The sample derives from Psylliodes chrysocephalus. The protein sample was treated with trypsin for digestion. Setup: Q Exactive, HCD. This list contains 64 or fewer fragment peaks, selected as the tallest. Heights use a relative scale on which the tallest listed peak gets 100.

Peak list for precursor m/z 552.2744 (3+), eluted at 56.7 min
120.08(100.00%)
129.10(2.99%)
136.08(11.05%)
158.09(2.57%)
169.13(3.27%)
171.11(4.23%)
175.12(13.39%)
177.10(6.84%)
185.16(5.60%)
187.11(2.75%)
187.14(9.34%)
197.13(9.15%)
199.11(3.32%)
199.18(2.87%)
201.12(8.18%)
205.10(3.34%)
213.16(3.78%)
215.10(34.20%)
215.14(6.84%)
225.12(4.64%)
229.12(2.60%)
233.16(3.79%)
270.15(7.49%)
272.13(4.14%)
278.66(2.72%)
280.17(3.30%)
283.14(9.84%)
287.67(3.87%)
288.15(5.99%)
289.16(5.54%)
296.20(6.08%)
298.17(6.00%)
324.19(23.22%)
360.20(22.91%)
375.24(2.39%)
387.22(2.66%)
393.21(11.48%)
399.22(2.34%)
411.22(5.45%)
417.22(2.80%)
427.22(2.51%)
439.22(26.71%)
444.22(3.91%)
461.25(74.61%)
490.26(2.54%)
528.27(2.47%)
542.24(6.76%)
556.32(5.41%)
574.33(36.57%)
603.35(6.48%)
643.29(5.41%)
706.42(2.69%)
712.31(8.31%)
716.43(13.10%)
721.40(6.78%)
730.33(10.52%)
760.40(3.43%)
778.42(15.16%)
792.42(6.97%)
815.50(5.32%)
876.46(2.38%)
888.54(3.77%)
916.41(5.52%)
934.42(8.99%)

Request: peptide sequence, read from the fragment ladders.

Precursor neutral mass is 1653.801 Da (m/z 552.2744, charge state 3+).

From the C-terminus, the y series, with water plus one proton (19.018) as its origin:
y1 175.12: +156.10 = R
y2 289.16: +114.04 = N
y3 360.20: +71.04 = A
y4 461.25: +101.05 = T
y5 574.33: +113.08 = L/I
y6 721.40: +147.07 = F
y7 778.42: +57.02 = G
From the final y ion to the full peptide (MH+): 876.39 = a gap (residues unknown)

The b series is read from the N-terminus and starts from a proton (1.007):
b2 199.11: +198.10 = a gap that fits P + T (order open)
b3 298.17: +99.06 = V
b4 399.22: +101.05 = T
b5 528.27: +129.05 = E
b6 643.29: +115.02 = D
b7 730.33: +87.04 = S
b9 934.42: +204.09 = a gap that fits F + G (order open)

Between the cleavages of b 730.33 and y 778.42, by the precursor mass: 147.07 = F

Together the steps give (198.10 Da)VTEDSFGFLTANR, with each open stretch written as its mass. Mass does not tell L from I, so L stands for either.

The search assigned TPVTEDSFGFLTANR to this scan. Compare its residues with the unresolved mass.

198.10 Da is TP, whose residues add up to 198.100.
Peptide mass: 1653.800 Da (calculated).

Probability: 99%
Assignments:
ion	m/z
imm F	120.08
y1-NH3	158.09
internal PV-CO	169.13
a2	171.11
y1	175.12
internal FG-CO	177.10
internal LT-CO	187.14
internal PV	197.13
b2	199.11
internal VT	201.12
internal FG	205.10
internal LT	215.14
y2-NH3	272.13
y5-H2O²⁺	278.66
b3-H2O	280.17
y5²⁺	287.67
y2	289.16
b3	298.17
y3	360.20
b4	399.22
internal PVTE	427.22
y4-NH3	444.22
y4	461.25
b5	528.27
internal PVTED	542.24
y5-H2O	556.32
y5	574.33
b6	643.29
b7-H2O	712.31
y6	721.40
b7	730.33
y7-H2O	760.40
y7	778.42
b9-H2O	916.41
b9	934.42